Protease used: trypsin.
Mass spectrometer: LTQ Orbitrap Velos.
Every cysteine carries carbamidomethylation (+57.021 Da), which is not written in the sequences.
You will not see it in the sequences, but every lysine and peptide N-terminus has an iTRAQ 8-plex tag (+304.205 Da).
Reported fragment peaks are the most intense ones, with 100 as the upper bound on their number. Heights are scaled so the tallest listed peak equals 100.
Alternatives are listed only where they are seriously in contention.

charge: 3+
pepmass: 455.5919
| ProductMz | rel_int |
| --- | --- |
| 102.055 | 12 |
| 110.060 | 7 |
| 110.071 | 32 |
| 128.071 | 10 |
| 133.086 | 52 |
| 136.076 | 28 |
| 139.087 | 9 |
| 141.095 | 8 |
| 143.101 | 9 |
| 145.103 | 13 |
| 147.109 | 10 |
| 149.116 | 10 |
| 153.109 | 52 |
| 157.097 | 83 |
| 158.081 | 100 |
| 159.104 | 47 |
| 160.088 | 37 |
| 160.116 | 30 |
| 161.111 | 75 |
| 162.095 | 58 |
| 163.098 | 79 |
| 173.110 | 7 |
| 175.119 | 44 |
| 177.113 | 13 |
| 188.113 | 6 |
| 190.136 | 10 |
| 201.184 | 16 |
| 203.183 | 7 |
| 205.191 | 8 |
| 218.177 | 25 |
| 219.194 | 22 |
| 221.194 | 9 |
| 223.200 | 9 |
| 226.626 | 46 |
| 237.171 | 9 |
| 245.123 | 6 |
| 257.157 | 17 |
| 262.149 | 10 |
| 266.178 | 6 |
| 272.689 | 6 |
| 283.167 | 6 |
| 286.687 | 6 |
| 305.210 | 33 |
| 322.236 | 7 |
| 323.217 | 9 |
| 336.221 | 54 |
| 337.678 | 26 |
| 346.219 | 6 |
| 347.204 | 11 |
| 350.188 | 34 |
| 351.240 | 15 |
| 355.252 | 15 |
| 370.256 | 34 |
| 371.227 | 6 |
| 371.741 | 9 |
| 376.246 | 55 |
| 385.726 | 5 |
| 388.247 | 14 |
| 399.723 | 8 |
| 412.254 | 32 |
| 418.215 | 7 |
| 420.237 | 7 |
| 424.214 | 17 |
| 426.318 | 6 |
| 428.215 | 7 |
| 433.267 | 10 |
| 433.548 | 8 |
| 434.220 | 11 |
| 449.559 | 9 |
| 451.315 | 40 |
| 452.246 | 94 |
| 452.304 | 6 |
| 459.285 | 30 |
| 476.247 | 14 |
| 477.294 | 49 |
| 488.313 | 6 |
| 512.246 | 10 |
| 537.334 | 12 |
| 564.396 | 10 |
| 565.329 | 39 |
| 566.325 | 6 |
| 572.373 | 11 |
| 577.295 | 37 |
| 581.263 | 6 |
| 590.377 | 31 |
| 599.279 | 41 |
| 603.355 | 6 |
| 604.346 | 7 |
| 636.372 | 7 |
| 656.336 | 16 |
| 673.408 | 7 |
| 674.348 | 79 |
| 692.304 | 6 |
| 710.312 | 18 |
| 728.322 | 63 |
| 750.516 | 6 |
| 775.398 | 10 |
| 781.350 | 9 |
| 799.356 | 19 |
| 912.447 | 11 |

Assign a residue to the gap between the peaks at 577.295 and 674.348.
A residue mass of 97.053, that of proline (P), matches the observed gap of 97.053.

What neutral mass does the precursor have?
Subtract 1.00728 from the m/z and multiply the result by 3: 1363.754 Da.

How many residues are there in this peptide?
The peptide is 10 residues long.

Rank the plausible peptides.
{"ATLTPTETAR": 0.99}

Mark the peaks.
102.055 = imm(E), 175.119 = y1, 337.678 = y6++, 347.204 = y3, 376.246 = b1, 459.285 = b2-H2O, 476.247 = y4, 477.294 = b2, 572.373 = b3-H2O, 577.295 = y5, 590.377 = b3, 656.336 = y6-H2O, 674.348 = y6, 775.398 = y7

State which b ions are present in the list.
b1, b2 and b3.

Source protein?
Farnesyl diphosphate synthase (PTTT1_LOCUS30652, A0A8J9T6G4), residues 37 to 46.

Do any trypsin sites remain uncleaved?
Missed cleavages: none.

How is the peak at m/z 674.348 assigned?
The signal at m/z 674.348 is annotated y6: the last 6 residues (PTETAR), charge 1+.